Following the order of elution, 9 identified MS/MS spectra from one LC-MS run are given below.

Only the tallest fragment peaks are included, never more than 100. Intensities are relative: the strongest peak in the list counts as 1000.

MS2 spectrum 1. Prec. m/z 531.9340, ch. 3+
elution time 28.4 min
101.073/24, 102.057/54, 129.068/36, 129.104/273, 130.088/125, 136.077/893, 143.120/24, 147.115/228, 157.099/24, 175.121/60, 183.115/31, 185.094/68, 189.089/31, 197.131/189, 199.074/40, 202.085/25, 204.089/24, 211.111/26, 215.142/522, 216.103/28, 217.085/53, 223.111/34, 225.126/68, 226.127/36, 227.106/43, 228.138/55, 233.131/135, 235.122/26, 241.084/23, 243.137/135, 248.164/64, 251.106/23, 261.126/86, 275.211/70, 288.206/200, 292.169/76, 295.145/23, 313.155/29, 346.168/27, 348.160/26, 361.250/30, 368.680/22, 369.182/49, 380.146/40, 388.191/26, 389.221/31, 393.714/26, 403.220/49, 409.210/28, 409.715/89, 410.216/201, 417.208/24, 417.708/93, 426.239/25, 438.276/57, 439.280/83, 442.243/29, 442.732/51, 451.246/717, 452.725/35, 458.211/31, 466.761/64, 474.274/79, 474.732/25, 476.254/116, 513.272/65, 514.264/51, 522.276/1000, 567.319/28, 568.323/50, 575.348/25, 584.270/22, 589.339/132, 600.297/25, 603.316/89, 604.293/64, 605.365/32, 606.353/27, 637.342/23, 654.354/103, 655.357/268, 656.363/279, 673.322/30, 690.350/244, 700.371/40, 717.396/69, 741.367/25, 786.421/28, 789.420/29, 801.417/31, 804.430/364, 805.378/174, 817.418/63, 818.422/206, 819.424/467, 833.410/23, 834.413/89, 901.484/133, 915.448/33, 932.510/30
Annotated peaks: 175.121 = y1 +R; 288.206 = y2 +I; 474.274 = y4 +AD; 603.316 = y5 +E; 690.350 = y6 +S; 789.420 = y7 +V; 403.220 = b3 +RVM[Oxidation]; 604.293 = b5 +SN; 346.168 = b6++ +S; 805.378 = b7 +N; 452.725 = b8++ +V; 673.322 = b6-H2O; 102.057 = imm. E
First choice: RVM[Oxidation]SNSNVSEADIR - high
Measured neutral mass: 1592.780 Da; Order not shown by the fragments: R1-M3, S4-N5, A11-D12
Likely also present: YPSQLSGGQK (2+), giving 147.115 = y1; 261.126 = b2; 348.160 = b3; 389.221 = y4; 476.254 = y5; 589.339 = y6; 717.396 = y7; 804.430 = y8; 901.484 = y9

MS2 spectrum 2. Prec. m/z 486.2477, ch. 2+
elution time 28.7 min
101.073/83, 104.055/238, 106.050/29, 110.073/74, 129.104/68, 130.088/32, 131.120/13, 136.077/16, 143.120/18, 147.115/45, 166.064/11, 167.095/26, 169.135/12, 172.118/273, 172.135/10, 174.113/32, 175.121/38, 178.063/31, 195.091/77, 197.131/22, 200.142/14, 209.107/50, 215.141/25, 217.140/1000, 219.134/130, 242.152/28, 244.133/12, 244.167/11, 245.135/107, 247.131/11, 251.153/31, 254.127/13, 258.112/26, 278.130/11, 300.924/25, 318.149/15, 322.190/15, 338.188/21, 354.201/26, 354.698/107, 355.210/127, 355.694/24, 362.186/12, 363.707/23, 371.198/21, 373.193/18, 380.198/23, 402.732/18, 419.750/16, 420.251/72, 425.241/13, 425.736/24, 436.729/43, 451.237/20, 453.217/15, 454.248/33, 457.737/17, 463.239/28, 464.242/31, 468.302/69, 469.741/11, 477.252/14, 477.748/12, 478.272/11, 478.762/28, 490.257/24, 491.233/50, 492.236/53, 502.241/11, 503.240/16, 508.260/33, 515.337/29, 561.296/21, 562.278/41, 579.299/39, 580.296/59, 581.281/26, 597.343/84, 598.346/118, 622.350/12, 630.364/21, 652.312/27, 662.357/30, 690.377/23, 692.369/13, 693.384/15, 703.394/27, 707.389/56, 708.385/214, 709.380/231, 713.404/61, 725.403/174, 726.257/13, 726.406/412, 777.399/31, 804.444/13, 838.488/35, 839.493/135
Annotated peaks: 175.121 = y1 +R; 515.337 = y4 +LLN; 630.364 = y5 +D; 777.399 = y6 +M[Oxidation]; 457.737 = y7++ +H; 195.091 = b2 +GH; 713.404 = y6-CH4SO; 380.198 = y6-H2O++; 425.736 = y7-CH4SO++; 278.130 = b3-CH4SO; 167.095 = a2; 454.248 = precursor-CH4SO++; 104.055 = imm. M; 110.073 = imm. H
First choice: GHM[Oxidation]DLLNR - high
Measured neutral mass: 970.481 Da; Order not shown by the fragments: L5-N7
Likely also present: MIQELHAK (2+), giving 147.115 = y1; 245.135 = b2; 373.193 = b3; 468.302 = y4; 502.241 = b4; 597.343 = y5; 725.403 = y6; 838.488 = y7

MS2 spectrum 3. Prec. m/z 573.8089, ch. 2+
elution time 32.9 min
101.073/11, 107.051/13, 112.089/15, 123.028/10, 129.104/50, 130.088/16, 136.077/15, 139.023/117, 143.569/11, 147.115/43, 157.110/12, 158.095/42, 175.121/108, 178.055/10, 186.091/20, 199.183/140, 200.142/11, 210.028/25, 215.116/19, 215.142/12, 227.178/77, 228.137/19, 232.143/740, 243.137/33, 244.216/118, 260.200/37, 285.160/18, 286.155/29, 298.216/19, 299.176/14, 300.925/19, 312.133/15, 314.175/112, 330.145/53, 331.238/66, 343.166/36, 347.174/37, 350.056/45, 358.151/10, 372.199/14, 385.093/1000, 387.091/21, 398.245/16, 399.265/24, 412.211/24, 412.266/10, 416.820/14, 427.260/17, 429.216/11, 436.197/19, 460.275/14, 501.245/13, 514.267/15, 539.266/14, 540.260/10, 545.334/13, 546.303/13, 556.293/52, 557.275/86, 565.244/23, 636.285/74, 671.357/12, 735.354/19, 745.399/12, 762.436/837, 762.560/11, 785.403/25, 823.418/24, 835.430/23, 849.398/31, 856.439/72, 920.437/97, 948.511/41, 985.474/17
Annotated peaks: 175.121 = y1 +R; 565.244 = y5; 636.285 = y6 +A; 735.354 = y7 +V; 849.398 = y8 +N; 920.437 = y9 +A; 227.178 = b2 +II; 298.216 = b3 +A; 157.110 = y1-H2O; 158.095 = y1-NH3; 501.245 = y5-CH4SO; 671.357 = y7-CH4SO; 785.403 = y8-CH4SO; 856.439 = y9-CH4SO; 199.183 = a2; 112.089 = imm. R-NH3
First choice: IIANVAEGGM[Oxidation]R - high
Measured neutral mass: 1145.603 Da; Order not shown by the fragments: E7-M10

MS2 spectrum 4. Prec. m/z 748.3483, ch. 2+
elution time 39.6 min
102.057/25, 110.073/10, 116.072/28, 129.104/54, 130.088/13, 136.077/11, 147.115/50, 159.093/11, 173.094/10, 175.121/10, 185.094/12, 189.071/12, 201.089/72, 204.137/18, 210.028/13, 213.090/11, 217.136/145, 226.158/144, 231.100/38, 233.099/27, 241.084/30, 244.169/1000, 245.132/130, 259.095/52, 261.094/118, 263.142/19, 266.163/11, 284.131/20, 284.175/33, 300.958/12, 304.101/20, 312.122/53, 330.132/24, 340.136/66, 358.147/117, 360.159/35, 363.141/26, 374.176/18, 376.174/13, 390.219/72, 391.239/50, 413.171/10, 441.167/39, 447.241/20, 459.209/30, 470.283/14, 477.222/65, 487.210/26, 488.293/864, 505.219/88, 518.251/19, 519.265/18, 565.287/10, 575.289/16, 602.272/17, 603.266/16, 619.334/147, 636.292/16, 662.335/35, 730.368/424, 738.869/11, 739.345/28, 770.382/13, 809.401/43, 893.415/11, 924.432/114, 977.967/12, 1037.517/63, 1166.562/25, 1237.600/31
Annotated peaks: 147.115 = y1 +K; 284.175 = y2 +H; 447.241 = y3 +Y; 662.335 = y5 +SQ; 809.401 = y6 +F; 924.432 = y7 +D; 1037.517 = y8 +I; 519.265 = y8++; 1166.562 = y9 +E; 1237.600 = y10 +A; 259.095 = b2 +EE; 330.132 = b3 +A; 129.104 = y1-H2O; 130.088 = y1-NH3; 266.163 = y2-H2O; 241.084 = b2-H2O; 312.122 = b3-H2O; 441.167 = b4-H2O; 102.057 = a1; 231.100 = a2; 739.345 = precursor-H2O++; 110.073 = imm. H; 136.077 = imm. Y
First choice: EEAEIDFSQYHK - very high
Measured neutral mass: 1494.682 Da; Order not shown by the fragments: S8-Q9

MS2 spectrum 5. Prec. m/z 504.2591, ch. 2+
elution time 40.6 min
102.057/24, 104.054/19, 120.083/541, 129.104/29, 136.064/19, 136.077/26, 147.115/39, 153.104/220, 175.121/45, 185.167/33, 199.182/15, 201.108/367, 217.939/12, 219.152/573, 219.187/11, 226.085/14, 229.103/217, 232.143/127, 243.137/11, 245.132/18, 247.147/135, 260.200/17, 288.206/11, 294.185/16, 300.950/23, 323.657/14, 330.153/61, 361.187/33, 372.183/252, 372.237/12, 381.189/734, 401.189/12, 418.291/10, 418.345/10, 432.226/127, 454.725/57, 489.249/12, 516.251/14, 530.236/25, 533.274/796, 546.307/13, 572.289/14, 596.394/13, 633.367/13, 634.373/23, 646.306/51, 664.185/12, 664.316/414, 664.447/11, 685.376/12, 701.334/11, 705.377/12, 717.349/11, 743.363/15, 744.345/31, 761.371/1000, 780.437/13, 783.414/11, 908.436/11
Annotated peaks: 175.121 = y1 +R; 232.143 = y2 +G; 361.187 = y3 +E; 432.226 = y4 +A; 533.274 = y5 +T; 664.316 = y6 +M; 761.371 = y7 +P; 381.189 = y7++; 908.436 = y8 +F; 454.725 = y8++; 247.147 = b2 +VF; 516.251 = y5-NH3; 646.306 = y6-H2O; 323.657 = y6-H2O++; 743.363 = y7-H2O; 744.345 = y7-NH3; 372.183 = y7-H2O++; 219.152 = a2; 201.108 = PM-CO internal; 229.103 = PM internal; 245.132 = FP internal; 330.153 = PMT internal; 401.189 = PMTA internal; 530.236 = PMTAE internal; 102.057 = imm. E; 104.054 = imm. M; 120.083 = imm. F
First choice: VFPMTAEGR - very high
Measured neutral mass: 1006.504 Da; Order not shown by the fragments: none

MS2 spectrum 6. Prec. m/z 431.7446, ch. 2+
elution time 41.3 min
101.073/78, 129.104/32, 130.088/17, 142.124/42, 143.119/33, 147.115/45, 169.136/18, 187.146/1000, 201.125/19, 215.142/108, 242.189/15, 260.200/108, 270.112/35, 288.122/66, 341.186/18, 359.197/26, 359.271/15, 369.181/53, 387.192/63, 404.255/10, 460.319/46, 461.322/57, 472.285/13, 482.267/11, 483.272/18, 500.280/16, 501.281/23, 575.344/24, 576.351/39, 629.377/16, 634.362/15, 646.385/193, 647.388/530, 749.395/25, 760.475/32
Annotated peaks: 147.115 = y1 +K; 404.255 = y4 +GIS; 634.362 = y6 +MV; 749.395 = y7 +D; 130.088 = y1-NH3; 201.125 = a2
First choice: IDMVGISK - high
Measured neutral mass: 861.475 Da; Order not shown by the fragments: M3-V4, G5-S7

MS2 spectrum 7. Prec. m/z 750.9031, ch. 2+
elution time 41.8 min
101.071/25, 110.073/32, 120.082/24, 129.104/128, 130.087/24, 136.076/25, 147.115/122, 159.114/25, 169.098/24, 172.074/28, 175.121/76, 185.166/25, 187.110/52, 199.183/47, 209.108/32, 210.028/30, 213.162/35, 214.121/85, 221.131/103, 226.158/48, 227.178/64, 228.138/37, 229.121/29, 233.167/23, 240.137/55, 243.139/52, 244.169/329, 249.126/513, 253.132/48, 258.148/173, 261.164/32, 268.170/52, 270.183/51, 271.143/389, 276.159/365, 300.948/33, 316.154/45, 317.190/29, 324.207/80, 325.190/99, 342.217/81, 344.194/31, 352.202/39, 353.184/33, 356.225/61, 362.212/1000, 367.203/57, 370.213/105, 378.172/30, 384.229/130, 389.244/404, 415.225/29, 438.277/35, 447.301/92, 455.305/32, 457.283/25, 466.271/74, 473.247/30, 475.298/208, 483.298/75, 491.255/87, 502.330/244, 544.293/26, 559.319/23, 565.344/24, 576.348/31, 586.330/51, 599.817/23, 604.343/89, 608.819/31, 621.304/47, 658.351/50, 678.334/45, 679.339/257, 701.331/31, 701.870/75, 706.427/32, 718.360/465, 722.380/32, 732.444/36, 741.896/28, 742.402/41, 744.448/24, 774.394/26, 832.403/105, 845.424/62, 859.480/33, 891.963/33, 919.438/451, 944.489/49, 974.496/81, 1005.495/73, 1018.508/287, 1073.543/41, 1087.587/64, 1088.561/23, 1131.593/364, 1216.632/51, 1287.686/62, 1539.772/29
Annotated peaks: 175.121 = y1 +R; 621.304 = y5; 718.360 = y6 +P; 832.403 = y7 +N; 919.438 = y8 +S; 1018.508 = y9 +V; 1131.593 = y10 +L; 1287.686 = y12 +GV; 214.121 = b2 +VN; 271.143 = b3 +G; 370.213 = b4 +V; 483.298 = b5 +L; 701.331 = y6-NH3; 253.132 = b3-H2O; 352.202 = b4-H2O; 353.184 = b4-NH3; 466.271 = b5-NH3; 565.344 = b6-NH3; 342.217 = a4; 455.305 = a5; 741.896 = precursor-H2O++; 270.183 = GVL internal; 384.229 = NGVL internal; 136.076 = imm. Y; 742.402 = precursor-H2O++ isotope
First choice: VNGVLVSNPPYGER - very high
Measured neutral mass: 1499.792 Da; Order not shown by the fragments: V1-N2, P10-E13

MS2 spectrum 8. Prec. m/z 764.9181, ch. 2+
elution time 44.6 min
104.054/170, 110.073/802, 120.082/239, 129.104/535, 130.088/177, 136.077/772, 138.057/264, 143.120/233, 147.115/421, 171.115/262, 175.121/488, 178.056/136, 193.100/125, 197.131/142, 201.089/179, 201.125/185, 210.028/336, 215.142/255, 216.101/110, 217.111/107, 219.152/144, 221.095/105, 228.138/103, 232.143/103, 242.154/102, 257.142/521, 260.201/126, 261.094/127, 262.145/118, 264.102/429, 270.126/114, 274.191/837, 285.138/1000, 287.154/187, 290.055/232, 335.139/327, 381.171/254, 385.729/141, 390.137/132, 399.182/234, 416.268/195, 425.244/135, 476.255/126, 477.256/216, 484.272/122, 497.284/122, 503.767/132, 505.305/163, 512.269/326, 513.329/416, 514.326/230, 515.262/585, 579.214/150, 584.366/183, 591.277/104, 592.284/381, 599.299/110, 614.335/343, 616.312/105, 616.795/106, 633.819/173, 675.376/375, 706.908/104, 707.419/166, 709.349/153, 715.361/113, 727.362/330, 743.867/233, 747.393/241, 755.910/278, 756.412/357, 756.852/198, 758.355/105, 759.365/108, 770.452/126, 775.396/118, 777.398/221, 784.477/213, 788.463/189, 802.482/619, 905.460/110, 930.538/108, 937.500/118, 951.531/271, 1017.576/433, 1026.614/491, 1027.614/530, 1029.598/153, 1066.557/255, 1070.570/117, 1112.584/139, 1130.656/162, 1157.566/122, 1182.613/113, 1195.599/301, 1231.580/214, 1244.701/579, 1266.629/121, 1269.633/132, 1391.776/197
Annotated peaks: 147.115 = y1 +K; 260.201 = y2 +I; 505.305 = y5 +SSA; 802.482 = y8 +PSI; 930.538 = y9 +Q; 1017.576 = y10 +S; 1130.656 = y11 +I; 1244.701 = y12 +N; 1391.776 = y13 +F; 285.138 = b2 +HF; 399.182 = b3 +N; 512.269 = b4 +I; 599.299 = b5 +S; 727.362 = b6 +Q; 1269.633 = b12; 129.104 = y1-H2O; 130.088 = y1-NH3; 614.335 = y12-NH3++; 381.171 = b3-H2O; 709.349 = b6-H2O; 503.767 = b9-H2O++; 257.142 = a2; 484.272 = a4; 755.910 = precursor-H2O++; 756.412 = precursor-NH3++; 110.073 = imm. H; 120.082 = imm. F
First choice: HFNISQPSISSAIK - very high
Measured neutral mass: 1527.822 Da; Order not shown by the fragments: P7-I9, S10-A12

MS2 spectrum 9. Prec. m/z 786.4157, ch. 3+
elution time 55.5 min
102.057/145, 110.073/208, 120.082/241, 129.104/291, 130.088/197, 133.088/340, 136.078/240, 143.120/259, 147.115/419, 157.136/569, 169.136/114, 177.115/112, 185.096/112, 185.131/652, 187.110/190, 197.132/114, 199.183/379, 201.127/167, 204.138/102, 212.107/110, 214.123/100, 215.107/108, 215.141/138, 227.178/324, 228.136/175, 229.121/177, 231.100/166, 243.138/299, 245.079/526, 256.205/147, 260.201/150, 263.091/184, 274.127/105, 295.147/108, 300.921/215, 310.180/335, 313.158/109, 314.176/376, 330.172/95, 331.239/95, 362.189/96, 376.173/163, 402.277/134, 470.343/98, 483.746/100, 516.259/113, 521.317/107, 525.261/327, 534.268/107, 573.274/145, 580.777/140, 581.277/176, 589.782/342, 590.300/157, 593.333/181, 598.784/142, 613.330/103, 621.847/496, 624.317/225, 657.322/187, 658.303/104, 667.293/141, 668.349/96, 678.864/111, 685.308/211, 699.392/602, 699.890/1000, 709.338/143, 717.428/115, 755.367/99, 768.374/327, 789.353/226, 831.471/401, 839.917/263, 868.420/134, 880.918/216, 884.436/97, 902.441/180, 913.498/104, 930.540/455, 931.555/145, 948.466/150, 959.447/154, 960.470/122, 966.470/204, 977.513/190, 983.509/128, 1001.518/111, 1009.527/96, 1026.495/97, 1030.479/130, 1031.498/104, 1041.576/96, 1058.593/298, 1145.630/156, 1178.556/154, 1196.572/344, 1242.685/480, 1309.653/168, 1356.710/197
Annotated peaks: 147.115 = y1 +K; 260.201 = y2 +I; 331.239 = y3 +A; 402.277 = y4 +A; 717.428 = y7 +DTV; 831.471 = y8 +N; 930.540 = y9 +V; 1058.593 = y10 +Q; 1145.630 = y11 +S; 1242.685 = y12 +P; 621.847 = y12++; 678.864 = y13++ +N; 185.131 = b2 +AL; 314.176 = b3 +E; 573.274 = b6 +MGA; 789.353 = b8 +TD; 902.441 = b9 +I; 1001.518 = b10 +V; 129.104 = y1-H2O; 130.088 = y1-NH3; 913.498 = y9-NH3; 1041.576 = y10-NH3; 613.330 = y12-NH3++; 884.436 = b9-H2O; 983.509 = b10-H2O; 157.136 = a2; 295.147 = PSQ-H2O internal; 313.158 = PSQ internal; 330.172 = TDI internal; 102.057 = imm. E
First choice: ALEMGATDIVNPSQVNDTVAAIK - very high
Measured neutral mass: 2356.225 Da; Order not shown by the fragments: A1-L2, M4-A6, T7-D8, D17-V19

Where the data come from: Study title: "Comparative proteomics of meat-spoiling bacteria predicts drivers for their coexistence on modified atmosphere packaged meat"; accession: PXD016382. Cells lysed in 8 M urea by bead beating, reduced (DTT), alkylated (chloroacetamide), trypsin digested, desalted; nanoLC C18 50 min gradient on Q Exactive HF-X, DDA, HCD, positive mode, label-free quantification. The sample: material: bacterial cells; medium: meat simulation medium; time: exponential growth phase. Digestion was done with trypsin. Tandem mass spectra were obtained on Q Exactive HF-X by means of HCD fragmentation.